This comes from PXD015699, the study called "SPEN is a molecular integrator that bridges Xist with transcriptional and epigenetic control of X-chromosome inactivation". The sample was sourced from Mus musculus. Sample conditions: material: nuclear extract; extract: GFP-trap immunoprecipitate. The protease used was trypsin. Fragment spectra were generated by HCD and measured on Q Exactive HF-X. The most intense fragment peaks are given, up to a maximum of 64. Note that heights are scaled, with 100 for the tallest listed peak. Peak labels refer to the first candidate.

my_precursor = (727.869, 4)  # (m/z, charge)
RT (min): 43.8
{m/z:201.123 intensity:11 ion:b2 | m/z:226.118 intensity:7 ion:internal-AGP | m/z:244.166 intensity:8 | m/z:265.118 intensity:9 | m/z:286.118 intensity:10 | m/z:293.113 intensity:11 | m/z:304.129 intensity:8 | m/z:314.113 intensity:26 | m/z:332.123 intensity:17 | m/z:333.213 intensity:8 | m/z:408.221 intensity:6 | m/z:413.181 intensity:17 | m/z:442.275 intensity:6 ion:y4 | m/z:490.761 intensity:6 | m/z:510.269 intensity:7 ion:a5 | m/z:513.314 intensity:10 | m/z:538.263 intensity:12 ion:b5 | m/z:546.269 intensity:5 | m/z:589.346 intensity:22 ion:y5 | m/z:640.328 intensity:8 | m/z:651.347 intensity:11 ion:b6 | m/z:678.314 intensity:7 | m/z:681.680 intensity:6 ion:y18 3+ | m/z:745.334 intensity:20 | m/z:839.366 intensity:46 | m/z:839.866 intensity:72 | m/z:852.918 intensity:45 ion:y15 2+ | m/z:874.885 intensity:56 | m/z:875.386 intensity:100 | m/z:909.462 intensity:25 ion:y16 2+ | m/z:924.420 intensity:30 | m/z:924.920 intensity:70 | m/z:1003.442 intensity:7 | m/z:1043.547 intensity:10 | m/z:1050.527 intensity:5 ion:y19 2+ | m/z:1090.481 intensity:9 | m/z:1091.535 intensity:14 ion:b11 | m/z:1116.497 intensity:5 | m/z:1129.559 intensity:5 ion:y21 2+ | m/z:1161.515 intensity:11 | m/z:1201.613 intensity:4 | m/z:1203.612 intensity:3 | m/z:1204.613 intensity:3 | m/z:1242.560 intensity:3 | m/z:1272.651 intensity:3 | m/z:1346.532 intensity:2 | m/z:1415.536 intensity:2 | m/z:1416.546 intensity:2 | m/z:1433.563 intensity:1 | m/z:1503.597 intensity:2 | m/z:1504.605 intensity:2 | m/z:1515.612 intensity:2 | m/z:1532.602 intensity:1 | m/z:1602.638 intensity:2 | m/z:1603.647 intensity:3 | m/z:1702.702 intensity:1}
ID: SLEAHLSAGPQLSNGHRPNTHDFPLGR 90%
Chemical formula: C125H194N42O39
Calculated mass: 2907.4488 Da
Intensity explained: 22%
Source protein: Krueppel-like factor 4 (Klf4, Q60793)
Order not shown by the fragments: S1-L2, E3-H5, S7-A8, P10-Q11, S13-D22, P24-R27